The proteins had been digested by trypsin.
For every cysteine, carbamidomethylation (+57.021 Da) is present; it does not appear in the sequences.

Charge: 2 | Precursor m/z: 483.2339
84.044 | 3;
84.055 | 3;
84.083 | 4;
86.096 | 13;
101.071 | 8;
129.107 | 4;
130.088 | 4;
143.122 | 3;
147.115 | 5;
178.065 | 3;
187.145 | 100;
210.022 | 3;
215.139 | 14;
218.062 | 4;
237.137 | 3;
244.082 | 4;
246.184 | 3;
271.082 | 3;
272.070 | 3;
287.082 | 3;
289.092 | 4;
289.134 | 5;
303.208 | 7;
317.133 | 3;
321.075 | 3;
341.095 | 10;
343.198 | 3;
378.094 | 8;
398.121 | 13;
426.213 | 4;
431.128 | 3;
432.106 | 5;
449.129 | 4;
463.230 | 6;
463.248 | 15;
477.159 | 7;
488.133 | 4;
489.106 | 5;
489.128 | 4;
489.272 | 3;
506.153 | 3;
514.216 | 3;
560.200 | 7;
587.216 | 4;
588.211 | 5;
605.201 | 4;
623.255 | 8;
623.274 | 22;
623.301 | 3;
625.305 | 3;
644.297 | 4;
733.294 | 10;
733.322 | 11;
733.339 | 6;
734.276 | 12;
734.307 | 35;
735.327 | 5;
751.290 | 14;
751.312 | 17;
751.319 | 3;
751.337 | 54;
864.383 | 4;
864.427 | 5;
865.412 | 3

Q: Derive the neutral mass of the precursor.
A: From (m/z − 1.00728) × 2 we get 964.453 Da.

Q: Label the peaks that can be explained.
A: 84.044 imm Q-NH3; 84.083 imm K-NH3; 86.096 imm L/I; 101.071 imm Q; 130.088 y1-NH3; 147.115 y1; 187.145 a2; 215.139 b2; 246.184 y2; 303.208 y3; 317.133 int(CGV); 343.198 b3; 378.094 int(CCG); 449.129 int(QCC); 463.230 y4; 477.159 int(CCGV); 506.153 int(QCCG); 623.255 y5; 734.307 y6-NH3; 751.319 y6; 864.427 y7

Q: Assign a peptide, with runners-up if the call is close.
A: TLQCCGVK (confident)

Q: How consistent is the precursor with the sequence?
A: Error +6.4 ppm vs. calculated m/z 483.2308.

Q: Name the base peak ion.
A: That peak, m/z 187.145, is a2: the first 2 residues (TL), charge 1+, minus CO.

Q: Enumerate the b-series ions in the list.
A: b2 and b3.